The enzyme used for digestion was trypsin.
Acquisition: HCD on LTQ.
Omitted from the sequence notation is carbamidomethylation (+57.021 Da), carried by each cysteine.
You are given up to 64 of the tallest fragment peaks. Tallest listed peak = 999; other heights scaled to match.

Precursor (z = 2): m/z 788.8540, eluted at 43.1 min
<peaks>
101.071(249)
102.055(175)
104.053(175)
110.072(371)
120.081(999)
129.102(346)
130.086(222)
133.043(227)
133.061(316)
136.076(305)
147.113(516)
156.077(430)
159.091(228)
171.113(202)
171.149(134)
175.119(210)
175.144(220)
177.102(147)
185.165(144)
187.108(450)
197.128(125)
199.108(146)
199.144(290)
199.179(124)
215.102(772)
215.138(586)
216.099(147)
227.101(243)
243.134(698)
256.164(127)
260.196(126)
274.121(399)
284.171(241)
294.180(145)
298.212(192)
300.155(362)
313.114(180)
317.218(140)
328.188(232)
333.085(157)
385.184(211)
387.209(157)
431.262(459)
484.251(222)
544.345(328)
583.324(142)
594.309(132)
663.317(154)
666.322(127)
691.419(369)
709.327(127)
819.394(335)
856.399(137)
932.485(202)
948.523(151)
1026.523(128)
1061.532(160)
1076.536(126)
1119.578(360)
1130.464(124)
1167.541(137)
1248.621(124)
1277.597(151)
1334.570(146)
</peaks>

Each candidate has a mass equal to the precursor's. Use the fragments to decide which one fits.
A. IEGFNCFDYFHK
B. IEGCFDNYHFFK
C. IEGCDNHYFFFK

A

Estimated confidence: 0.90
Marked peaks:
120.081 Imm-F
243.134 b_2
215.138 a_2
147.113 y_1
110.072 Imm-H
300.155 b_3
129.102 y_1-H2O
136.076 Imm-Y
284.171 y_2
133.043 Imm-C(cam)
130.086 y_1-NH3
102.055 Imm-E
1334.570 y_10
856.399 y_6
594.309 y_4
709.327 y_5
1130.464 y_8